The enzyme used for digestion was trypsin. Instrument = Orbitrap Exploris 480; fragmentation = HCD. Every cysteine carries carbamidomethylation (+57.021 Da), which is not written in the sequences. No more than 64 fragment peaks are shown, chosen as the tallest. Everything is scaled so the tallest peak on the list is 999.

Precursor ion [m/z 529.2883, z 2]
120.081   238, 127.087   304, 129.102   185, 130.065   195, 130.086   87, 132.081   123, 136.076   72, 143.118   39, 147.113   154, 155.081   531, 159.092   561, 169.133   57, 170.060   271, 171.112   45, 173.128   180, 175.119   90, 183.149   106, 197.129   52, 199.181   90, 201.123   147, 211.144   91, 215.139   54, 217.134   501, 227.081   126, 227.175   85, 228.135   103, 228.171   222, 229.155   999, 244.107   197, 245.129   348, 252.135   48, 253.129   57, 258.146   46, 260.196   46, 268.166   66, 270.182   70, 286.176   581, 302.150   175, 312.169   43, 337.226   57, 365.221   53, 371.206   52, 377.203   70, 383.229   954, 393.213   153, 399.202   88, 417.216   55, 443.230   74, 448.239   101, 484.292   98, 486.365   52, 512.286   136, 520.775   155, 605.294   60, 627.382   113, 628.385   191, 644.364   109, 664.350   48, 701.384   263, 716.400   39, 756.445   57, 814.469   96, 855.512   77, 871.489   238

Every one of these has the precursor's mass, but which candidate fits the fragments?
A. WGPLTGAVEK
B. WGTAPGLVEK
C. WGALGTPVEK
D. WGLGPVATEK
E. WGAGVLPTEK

D

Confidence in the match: very strong
Peak annotations:
ion	m/z
y(1)-18	129.102
y(1)-17	130.086
y(1)	147.113
imm(W)	159.092
b(2)	244.107
y(2)-18	258.146
y(3)	377.203
y(4)	448.239
precursor-17^2	520.775
y(6)	644.364
y(7)	701.384
y(8)	814.469
y(9)	871.489